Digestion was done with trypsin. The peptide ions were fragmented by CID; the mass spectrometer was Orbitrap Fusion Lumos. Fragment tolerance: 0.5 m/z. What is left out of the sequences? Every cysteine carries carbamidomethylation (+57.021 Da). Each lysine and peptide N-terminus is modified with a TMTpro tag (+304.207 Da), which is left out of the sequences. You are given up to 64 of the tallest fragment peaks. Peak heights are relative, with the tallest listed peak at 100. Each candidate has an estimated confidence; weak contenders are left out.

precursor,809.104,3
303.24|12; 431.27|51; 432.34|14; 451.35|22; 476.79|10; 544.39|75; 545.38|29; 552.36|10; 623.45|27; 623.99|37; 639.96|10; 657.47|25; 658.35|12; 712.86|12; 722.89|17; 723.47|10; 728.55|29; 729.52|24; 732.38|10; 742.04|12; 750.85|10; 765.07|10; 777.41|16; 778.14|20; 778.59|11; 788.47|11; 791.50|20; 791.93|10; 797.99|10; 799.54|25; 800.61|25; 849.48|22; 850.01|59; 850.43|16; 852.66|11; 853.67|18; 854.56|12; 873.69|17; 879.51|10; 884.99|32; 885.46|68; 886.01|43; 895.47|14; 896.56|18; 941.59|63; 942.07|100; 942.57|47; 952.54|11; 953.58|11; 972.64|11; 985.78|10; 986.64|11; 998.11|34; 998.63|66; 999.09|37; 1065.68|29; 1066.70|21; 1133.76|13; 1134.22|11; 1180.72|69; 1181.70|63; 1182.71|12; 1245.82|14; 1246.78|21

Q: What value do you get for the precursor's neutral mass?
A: Neutral mass = 3 × (m/z − 1.00728) = 2424.290 Da.

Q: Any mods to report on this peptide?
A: Nope.

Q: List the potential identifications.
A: {"NLEAYGLDPYSVAAILQQR": "99%"}

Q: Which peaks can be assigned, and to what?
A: y4 544.39; b8 1180.72; b8 iso1 1181.70; b15++ 941.59; y3 431.27; b16++ 998.11; b14++ 884.99; y4 iso1 545.38; b7 1065.68; y6 728.55; y11++ 623.45; y5 657.47; y7 799.54; b13++ 849.48; b7 iso1 1066.70; y11 1245.82; y3 iso1 432.34; b5 895.47; y2 303.24; y5 iso1 658.35; b6 952.54; y9 985.78

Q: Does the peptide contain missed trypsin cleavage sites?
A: Count: 0.

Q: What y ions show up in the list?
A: y2, y3, y4, y5, y6, y7, y9 and y11.

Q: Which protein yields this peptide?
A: Eukaryotic translation initiation factor 2D (EIF2D, P41214), residues 509 to 527.

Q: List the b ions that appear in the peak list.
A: b5, b6, b7, b8, b13, b14, b15 and b16.